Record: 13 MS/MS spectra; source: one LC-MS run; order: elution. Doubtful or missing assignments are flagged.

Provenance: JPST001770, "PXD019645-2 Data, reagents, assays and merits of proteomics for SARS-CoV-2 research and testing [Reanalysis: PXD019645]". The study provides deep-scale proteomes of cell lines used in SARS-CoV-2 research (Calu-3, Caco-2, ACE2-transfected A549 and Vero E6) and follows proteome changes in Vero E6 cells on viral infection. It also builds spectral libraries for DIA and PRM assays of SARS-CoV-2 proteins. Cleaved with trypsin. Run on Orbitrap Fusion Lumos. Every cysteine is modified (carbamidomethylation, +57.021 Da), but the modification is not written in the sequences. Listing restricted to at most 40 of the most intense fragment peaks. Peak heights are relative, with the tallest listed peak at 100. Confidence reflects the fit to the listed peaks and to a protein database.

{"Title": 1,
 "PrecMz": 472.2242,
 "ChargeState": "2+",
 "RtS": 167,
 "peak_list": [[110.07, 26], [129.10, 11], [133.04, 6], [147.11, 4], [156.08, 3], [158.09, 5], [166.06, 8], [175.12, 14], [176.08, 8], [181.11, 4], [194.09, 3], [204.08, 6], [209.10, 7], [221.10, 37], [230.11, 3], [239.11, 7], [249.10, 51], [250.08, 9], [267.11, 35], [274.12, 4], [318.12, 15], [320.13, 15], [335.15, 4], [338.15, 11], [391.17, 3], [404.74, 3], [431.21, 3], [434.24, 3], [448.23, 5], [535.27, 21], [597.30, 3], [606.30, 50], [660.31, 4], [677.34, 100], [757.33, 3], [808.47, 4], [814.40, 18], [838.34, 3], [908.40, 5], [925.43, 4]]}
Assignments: imm. H at 110.07, imm. C(cam) at 133.04, y1-17 at 158.09, y1 at 175.12, internal HA-28 at 181.11, internal HA at 209.10, internal AAS at 230.11, a2 at 239.11, b2-18 at 249.10, b2 at 267.11, y2-17 at 318.12, b3-18 at 320.13, y2 at 335.15, b3 at 338.15, b4-18 at 391.17, y3-17 at 431.21, y3 at 448.23, y4 at 535.27, y5 at 606.30, y6-17 at 660.31, y6 at 677.34, y7 at 814.40
Proposed peptides:
* EHAASLCR, 99%
Elemental formula: C37H62N14O13S
Precursor error: -0.3 ppm

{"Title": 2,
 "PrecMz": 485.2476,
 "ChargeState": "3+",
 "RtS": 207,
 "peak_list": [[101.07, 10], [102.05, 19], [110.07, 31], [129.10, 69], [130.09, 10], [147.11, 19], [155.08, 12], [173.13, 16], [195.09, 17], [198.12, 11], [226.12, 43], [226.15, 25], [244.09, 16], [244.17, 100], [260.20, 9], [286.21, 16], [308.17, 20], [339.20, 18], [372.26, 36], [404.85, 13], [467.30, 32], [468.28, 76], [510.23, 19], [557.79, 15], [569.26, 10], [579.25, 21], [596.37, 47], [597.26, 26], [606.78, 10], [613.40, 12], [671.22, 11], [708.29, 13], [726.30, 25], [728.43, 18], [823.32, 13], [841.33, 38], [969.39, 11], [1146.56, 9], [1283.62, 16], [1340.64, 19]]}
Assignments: imm. Q at 101.07, imm. E at 102.05, imm. H at 110.07, y1-18 at 129.10, y1-17 at 130.09, y1 at 147.11, internal GH at 195.09, y2-18 at 226.15, internal DQ at 244.09, y2 at 244.17, b3 at 308.17, y3 at 372.26, internal QLKP at 467.30, b5 at 510.23, a6 at 569.26, b6-18 at 579.25, y5-17 at 596.37, b6 at 597.26, y5 at 613.40, b7-18 at 708.29, b7 at 726.30, y6 at 728.43, b8-18 at 823.32, b8 at 841.33, b9 at 969.39, y10 at 1146.56, y11 at 1283.62, y12 at 1340.64
Proposed peptides:
* LGHSDSEDQLKPK, 99%
Elemental formula: C61H100N18O23
Precursor error: +0.1 ppm

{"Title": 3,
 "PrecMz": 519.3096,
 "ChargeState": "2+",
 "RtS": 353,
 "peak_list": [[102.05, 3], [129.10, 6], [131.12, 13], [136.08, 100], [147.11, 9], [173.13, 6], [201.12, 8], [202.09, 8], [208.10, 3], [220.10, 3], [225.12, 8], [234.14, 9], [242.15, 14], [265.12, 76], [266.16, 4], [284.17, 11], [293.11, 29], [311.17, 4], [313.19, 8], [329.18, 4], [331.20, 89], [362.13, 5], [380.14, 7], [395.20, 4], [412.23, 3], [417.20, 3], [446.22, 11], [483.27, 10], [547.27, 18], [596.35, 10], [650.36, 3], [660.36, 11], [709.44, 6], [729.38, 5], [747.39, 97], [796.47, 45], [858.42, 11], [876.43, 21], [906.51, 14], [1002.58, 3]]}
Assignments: y1-18 at 129.10, y1 at 147.11, b2-17 at 225.12, b2 at 242.15, y2-18 at 266.16, y2 at 284.17, b3-18 at 311.17, internal LAQ at 313.19, b3 at 329.18, y3-17 at 395.20, y3 at 412.23, y4 at 483.27, y5 at 596.35, y6 at 709.44, y7 at 796.47, y8-18 at 906.51
Proposed peptides:
* LQSLLAQHK, 99%
Elemental formula: C46H80N14O13
Precursor error: +1.7 ppm

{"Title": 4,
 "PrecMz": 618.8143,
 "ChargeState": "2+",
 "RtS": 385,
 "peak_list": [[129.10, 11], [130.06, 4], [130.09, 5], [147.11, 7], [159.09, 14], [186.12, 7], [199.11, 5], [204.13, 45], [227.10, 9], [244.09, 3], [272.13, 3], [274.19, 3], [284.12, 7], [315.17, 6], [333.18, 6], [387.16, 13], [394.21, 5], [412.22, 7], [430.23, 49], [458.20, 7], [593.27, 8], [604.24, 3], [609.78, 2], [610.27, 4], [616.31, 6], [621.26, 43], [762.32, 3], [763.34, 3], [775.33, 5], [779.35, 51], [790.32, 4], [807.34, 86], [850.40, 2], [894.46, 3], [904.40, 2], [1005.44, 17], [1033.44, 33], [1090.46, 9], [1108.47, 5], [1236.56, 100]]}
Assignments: y1-18 at 129.10, y1-17 at 130.09, y1 at 147.11, b2 at 244.09, a3 at 315.17, y7 at 894.46
Proposed peptides:
* DQVEDYALRK, 60%

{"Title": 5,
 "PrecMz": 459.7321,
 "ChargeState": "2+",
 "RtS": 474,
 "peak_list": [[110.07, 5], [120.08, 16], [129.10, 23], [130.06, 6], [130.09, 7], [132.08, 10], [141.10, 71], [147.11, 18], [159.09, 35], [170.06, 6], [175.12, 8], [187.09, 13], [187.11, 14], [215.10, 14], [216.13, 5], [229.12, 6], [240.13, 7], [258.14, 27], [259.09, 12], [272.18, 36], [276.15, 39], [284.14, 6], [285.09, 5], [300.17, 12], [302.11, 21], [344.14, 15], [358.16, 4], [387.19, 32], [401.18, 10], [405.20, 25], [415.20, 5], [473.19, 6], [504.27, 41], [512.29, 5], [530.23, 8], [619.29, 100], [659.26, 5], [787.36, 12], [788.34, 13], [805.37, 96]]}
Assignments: y1-18 at 129.10, y1-17 at 130.09, y1 at 147.11, imm. W at 159.09, internal DV-28 at 187.11, internal DV at 215.10, internal VE at 229.12, y2-18 at 258.14, internal EE at 259.09, a2 at 272.18, y2 at 276.15, b2 at 300.17, internal WD at 302.11, internal DVE at 344.14, internal VEE at 358.16, y3-18 at 387.19, internal WDV at 401.18, y3 at 405.20, b3 at 415.20, internal DVEE at 473.19, y4 at 504.27, internal WDVE at 530.23, y5 at 619.29, y6-18 at 787.36, y6-17 at 788.34, y6 at 805.37
Proposed peptides:
* IWDVEEK, 99%
Elemental formula: C42H63N9O14
Precursor error: +0.2 ppm

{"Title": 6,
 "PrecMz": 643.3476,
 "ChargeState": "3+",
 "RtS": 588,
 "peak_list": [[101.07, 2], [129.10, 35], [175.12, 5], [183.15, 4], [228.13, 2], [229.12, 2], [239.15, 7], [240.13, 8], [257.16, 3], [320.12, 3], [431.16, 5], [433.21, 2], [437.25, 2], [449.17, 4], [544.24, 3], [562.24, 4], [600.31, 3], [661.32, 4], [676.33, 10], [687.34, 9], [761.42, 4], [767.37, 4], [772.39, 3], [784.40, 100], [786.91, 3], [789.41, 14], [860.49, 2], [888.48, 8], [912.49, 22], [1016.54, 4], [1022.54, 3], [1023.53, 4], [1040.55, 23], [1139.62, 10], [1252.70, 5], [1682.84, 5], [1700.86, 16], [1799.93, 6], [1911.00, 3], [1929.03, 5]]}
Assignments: imm. Q at 101.07, y1 at 175.12, internal VQ at 228.13, internal VE at 229.12, y2-17 at 257.16, internal GFD at 320.12, internal VEGF at 433.21, y3 at 437.25, internal EGFD at 449.17, y4 at 600.31, b6 at 676.33, y5 at 687.34, a7 at 761.42, y6-17 at 767.37, b7-17 at 772.39, y6 at 784.40, b7 at 789.41, a8 at 860.49, b8 at 888.48, y7 at 912.49, b9 at 1016.54, y8-18 at 1022.54, y8-17 at 1023.53, y8 at 1040.55, y9 at 1139.62, y10 at 1252.70, y14-18 at 1682.84, y14 at 1700.86, y15 at 1799.93
Proposed peptides:
* KVEGFDLVQKPSYYVR, 99%
Elemental formula: C90H138N22O25
Precursor error: +0.3 ppm

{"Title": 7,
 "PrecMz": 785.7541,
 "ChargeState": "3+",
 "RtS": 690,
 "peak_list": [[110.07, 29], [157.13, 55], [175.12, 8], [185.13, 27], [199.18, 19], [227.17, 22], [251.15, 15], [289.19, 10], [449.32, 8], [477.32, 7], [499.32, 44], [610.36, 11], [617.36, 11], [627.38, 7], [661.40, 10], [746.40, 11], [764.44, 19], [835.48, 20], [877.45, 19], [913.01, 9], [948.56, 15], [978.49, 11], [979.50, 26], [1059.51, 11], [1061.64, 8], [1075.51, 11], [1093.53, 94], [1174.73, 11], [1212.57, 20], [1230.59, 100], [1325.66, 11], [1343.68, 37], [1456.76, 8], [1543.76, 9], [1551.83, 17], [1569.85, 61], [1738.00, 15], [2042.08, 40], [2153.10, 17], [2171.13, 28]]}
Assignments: imm. H at 110.07, a2 at 157.13, b2 at 185.13, internal II-28 at 199.18, internal II at 227.17, y3 at 289.19, y5 at 499.32, y6-17 at 610.36, y6 at 627.38, y7 at 764.44, y8 at 835.48, y17^2 at 913.01, y9 at 948.56, y10 at 1061.64, y11 at 1174.73, y16 at 1738.00, y19 at 2042.08, y20-18 at 2153.10, y20 at 2171.13
Proposed peptides:
* ALEGCSPDHTIILLAHQPLAAK, 99%
Elemental formula: C104H171N29O31S
Precursor error: -0.5 ppm

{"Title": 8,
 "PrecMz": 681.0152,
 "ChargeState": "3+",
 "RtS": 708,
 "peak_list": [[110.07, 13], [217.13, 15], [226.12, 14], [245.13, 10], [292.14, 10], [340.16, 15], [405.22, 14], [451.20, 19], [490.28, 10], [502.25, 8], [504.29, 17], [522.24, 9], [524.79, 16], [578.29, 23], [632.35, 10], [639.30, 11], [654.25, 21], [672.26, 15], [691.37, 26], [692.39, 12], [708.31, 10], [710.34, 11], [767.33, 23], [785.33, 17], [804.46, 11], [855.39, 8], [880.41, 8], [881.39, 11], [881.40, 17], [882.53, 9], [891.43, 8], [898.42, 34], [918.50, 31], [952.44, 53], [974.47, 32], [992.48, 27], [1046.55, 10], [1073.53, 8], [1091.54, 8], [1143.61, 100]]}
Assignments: imm. H at 110.07, internal PQ at 226.12, internal PQN at 340.16, y5 at 578.29, b7-18 at 654.25, b7 at 672.26, y6 at 691.37, b8-18 at 767.33, y7 at 804.46, b9-18 at 880.41, b9 at 898.42, y8 at 918.50, y9 at 1046.55, y10 at 1143.61
Proposed peptides:
* HSSDASSLLPQNILSQTSR, 90%
Elemental formula: C84H141N27O32
Precursor error: +0.1 ppm

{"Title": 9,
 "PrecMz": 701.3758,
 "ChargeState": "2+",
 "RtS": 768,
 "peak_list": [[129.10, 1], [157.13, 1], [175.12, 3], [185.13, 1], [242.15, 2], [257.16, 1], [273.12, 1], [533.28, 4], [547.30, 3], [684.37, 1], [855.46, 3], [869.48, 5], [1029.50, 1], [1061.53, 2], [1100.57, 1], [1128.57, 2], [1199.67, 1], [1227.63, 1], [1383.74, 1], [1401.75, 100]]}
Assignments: y1-18 at 129.10, a2 at 157.13, b2 at 185.13, b3 at 242.15, y2-18 at 257.16, y5 at 684.37, y8 at 1061.53
Proposed peptides:
* IAGVDYVYFVQK, 90%
Elemental formula: C68H100N14O18
Precursor error: +2.2 ppm

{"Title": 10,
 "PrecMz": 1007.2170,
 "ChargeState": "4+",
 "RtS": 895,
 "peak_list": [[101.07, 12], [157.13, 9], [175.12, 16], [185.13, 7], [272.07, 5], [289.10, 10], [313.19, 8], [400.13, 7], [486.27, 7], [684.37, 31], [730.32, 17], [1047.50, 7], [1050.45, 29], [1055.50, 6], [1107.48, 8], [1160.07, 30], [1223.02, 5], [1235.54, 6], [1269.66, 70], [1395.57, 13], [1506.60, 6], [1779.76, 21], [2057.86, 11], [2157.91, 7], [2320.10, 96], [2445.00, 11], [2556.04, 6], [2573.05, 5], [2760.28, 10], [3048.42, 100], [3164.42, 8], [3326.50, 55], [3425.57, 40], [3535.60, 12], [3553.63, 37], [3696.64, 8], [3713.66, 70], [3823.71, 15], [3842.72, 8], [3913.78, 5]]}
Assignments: imm. Q at 101.07, a2 at 157.13, y1 at 175.12, b2 at 185.13, internal QC at 289.10, b3 at 313.19, y4 at 486.27, y6 at 684.37, y18^2 at 1047.50, y11 at 1269.66, y26 at 3048.42, y28 at 3326.50, y29 at 3425.57, y30-18 at 3535.60, y30 at 3553.63, y31-17 at 3696.64, y31 at 3713.66, y32-18 at 3823.71
Proposed peptides:
* LAQCQVYDMRPETDPQSMFGMRDPPMFIPTPVDR, 90%
Elemental formula: C174H269N47O53S5
Precursor error: -0.3 ppm

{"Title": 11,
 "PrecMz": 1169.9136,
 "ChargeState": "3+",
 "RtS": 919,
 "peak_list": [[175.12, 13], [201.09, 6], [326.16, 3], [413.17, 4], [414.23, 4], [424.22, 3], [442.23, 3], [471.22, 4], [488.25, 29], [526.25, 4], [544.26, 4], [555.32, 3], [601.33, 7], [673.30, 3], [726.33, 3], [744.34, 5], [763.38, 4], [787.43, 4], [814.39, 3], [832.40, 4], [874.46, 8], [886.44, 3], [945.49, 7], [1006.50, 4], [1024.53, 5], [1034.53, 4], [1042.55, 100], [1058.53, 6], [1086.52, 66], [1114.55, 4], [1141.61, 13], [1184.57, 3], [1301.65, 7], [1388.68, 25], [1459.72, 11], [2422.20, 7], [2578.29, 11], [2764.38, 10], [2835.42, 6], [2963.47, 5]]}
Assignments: y1 at 175.12, b2 at 201.09, b4-18 at 413.17, internal AWR at 414.23, internal PASSV at 442.23, y4-17 at 471.22, y4 at 488.25, b5-18 at 526.25, b5 at 544.26, internal PASSVL at 555.32, y5 at 601.33, b6 at 673.30, b7-18 at 726.33, b7 at 744.34, y7 at 787.43, y8 at 874.46, y9 at 945.49, y10-18 at 1024.53, y10 at 1042.55, a9 at 1058.53, b9 at 1086.52, y21^2 at 1114.55, y11 at 1141.61, y12 at 1301.65, y13 at 1388.68, y14 at 1459.72, y23 at 2422.20, y24 at 2578.29, y25 at 2764.38, y26 at 2835.42
Proposed peptides:
* AEETLEAWRPPPPCLTSLASCVPASSVLPTDR, 99%
Elemental formula: C152H243N41O50S2
Precursor error: +0.5 ppm

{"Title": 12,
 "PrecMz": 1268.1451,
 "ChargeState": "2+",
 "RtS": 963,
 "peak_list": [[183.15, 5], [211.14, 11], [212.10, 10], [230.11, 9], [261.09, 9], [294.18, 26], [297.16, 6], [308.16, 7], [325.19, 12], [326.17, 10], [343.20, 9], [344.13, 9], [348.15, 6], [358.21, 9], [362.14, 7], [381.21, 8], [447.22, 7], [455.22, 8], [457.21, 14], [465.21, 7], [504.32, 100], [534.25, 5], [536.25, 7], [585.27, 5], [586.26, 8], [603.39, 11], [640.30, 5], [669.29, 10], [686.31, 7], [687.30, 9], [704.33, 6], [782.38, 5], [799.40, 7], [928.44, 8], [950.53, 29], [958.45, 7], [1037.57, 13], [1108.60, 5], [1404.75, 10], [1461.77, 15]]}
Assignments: internal PL-28 at 183.15, internal PL at 211.14, b2-18 at 212.10, b2 at 230.11, internal ME at 261.09, y2 at 294.18, internal PAQ at 297.16, b3-18 at 325.19, b3-17 at 326.17, b3 at 343.20, internal MET-18 at 344.13, internal PSY at 348.15, internal PLF at 358.21, internal MET at 362.14, internal PSYV at 447.22, internal PAQAS at 455.22, b4-17 at 457.21, y4 at 504.32, b5-18 at 585.27, y5 at 603.39, b6-18 at 686.31, b6-17 at 687.30, b6 at 704.33, b7-18 at 799.40, b8-18 at 928.44, y8 at 950.53, y9 at 1037.57, y10 at 1108.60, y13 at 1404.75, y14 at 1461.77
Proposed peptides:
* QTIMETLEQGPAQASPSYVPLFK, 99%
Elemental formula: C114H179N27O36S
Precursor error: +1.2 ppm

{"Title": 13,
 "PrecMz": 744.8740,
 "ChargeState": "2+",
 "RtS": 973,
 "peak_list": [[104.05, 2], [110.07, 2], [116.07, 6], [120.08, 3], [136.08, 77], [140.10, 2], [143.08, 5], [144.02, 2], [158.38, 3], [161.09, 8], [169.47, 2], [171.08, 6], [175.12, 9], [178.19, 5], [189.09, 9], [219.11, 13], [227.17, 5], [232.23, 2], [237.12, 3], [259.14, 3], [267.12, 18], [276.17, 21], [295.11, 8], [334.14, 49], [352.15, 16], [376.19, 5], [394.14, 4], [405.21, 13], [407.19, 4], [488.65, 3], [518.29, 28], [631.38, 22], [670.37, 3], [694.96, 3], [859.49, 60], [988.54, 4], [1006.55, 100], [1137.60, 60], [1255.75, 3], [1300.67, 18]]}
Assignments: imm. M at 104.05, imm. F at 120.08, imm. Y at 136.08, a2 at 161.09, b2-18 at 171.08, y1 at 175.12, b2 at 189.09, internal LL at 227.17, y2-17 at 259.14, internal YM-28 at 267.12, y2 at 276.17, internal YM at 295.11, b3-18 at 334.14, b3 at 352.15, internal FDL at 376.19, internal MFD at 394.14, y3 at 405.21, y4 at 518.29, y5 at 631.38, y7 at 859.49, y8-18 at 988.54, y8 at 1006.55, y9 at 1137.60, y10 at 1300.67
Proposed peptides:
* STYMFDLLLETR, 99%
Elemental formula: C67H105N15O21S
Precursor error: +0.3 ppm